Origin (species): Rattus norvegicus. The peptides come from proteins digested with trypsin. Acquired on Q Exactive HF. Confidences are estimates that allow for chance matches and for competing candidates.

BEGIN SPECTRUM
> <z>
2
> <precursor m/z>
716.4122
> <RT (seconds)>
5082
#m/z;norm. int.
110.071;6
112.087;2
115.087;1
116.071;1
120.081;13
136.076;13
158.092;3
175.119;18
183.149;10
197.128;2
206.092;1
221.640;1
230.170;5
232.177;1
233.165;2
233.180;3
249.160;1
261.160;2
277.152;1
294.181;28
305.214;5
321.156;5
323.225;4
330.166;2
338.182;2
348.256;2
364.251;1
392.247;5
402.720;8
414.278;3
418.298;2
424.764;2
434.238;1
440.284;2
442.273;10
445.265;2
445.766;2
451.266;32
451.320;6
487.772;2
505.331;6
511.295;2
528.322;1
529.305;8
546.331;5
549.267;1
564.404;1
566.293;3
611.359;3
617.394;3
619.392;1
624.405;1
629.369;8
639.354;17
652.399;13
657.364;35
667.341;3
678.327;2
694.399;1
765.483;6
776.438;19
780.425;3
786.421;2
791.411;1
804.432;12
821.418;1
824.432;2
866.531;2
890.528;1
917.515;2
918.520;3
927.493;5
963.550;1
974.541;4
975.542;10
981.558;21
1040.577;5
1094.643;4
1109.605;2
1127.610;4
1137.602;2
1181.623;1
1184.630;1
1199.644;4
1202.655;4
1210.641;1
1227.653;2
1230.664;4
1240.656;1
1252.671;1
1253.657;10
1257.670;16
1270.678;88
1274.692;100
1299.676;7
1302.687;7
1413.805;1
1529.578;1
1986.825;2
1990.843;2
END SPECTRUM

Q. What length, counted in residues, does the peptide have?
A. Residue count: 9.

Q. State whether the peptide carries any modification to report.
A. Yep: a TMTpro tag on the N-terminus.

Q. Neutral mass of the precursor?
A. The expression (m/z − 1.00728) × 2 evaluates to 1430.810 Da.

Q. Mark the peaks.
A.
ion	m/z
y1 +R	175.119
y2 +Y	338.182
y3 +L	451.266
y4 +D	566.293
y5 +T	667.341
y6 +L	780.425
y7 +F	927.493
y8 +L	1040.577
b1 +[+304.2071]-S	392.247
b2 +L	505.331
b3 +F	652.399
b4 +L	765.483
b5 +T	866.531
b6 +D	981.558
b7 +L	1094.643
y1-NH3	158.092
y2-NH3	321.156
y3-NH3	434.238
y4-NH3	549.267
b6-H2O	963.550
a1	364.251
a3	624.405
internal LTD	330.166
Imm-R-NH3	112.087
Imm-F	120.081
Imm-Y	136.076
cleaved tag	305.214

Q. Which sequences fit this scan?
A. [+304.2071]-SLFLTDLYR, 0.99

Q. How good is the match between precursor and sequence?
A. Referenced to the computed m/z of 716.4120, the error is +0.3 ppm.

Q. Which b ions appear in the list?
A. b1, b2, b3, b4, b5, b6 and b7.

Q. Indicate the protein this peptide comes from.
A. Septin-4 (Septin4, A0A096MJN4), residues 144 to 152.

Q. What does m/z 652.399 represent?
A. Peak m/z 652.399 -> b3: the first 3 residues (SLF), charge 1+.